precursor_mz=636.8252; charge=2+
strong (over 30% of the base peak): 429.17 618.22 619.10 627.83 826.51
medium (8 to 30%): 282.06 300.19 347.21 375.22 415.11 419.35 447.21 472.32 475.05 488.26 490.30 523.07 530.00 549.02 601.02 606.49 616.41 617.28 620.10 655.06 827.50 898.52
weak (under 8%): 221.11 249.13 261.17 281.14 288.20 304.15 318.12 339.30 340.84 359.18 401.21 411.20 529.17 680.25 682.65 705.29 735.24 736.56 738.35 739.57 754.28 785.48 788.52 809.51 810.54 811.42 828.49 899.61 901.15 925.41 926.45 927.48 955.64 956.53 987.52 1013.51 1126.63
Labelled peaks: 261.17 [y(2)+]; 375.22 [y(3)+]; 488.26 [y(4)+]; 616.41 [y(5)+]; 826.51 [y(7)+]; 955.64 [y(8)+]; 318.12 [b(3)+]; 447.21 [b(4)+]; 785.48 [b(7)+]; 898.52 [b(8)+]; 1126.63 [b(10)+]; 809.51 [y(7)-NH3+]; 300.19 [b(3)-H2O+]; 429.17 [b(4)-H2O+]; 627.83 [precursor-H2O++]; 617.28 [y(5)+ iso1]; 810.54 [y(7)-NH3+ iso1]; 827.50 [y(7)+ iso1]; 899.61 [b(8)+ iso1]; 956.53 [y(8)+ iso1]
Candidate sequences:
1. [+27.9949]-STTEPIQLNNK: uncertain
2. ST[+27.9949]TEPIQLNNK: outside chance
3. S[+27.9949]TTEPIQLNNK: outside chance
Measured neutral mass: 1271.636 Da

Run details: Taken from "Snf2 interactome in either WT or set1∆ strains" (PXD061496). The sample was taken from Saccharomyces cerevisiae. Sample details: material: Snf2-GFP affinity purification; extract: GFP nanobody pull-down, in-gel trypsin digest. The enzyme used for digestion was trypsin. Measurements were performed with Orbitrap Fusion as the instrument. Fragments were measured at unit resolution, so match them within 0.5 m/z.